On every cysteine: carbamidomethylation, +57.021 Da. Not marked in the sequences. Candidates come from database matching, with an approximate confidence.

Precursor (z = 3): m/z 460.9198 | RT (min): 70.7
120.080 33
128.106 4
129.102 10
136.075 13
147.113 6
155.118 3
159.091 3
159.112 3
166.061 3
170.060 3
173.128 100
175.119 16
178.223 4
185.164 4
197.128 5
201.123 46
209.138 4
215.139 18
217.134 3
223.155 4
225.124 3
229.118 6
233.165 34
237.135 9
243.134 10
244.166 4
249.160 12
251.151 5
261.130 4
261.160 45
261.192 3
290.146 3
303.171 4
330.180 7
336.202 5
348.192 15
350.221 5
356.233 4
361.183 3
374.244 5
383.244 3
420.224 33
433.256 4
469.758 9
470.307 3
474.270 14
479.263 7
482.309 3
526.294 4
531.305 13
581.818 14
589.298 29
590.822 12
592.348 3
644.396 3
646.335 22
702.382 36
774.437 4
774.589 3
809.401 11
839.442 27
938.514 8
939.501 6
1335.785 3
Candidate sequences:
1. TVEIVHIDIADR | 0.99
Modifications: none
Formula: C60H101N17O20
Mass error: -2.4 ppm
Intensity explained: 57%
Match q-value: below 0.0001
From protein: Phosphatidylinositol transfer protein beta isoform (PITPNB, P48739)
Species: Homo sapiens
Labelled peaks: 173.13: a2, 175.12: y1, 201.12: b2, 209.14: int. VH-CO, 215.14: int. EI-CO, 223.16: int. HI-CO, 225.12: int. EI-H2O, 229.12: int. VE, 237.14: int. VH, 243.13: int. EI, 251.15: int. HI, 290.15: y2, 350.22: int. IVH, 361.18: y3, 420.22: y7++, 469.76: y8++, 474.27: y4, 479.26: int. EIVH, 526.29: y9++, 581.82: y10-H2O++, 589.30: y5, 590.82: y10++, 702.38: y6, 839.44: y7, 938.51: y8

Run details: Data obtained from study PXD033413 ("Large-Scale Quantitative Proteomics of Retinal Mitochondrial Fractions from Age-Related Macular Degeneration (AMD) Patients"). This sample is of Homo sapiens origin. Sample details: material: retinal pigment epithelium, organelle-enriched fraction; clinical group: early AMD (Minnesota Grading System stage 2). enzyme=trypsin. MS/MS acquired on Orbitrap Fusion Lumos.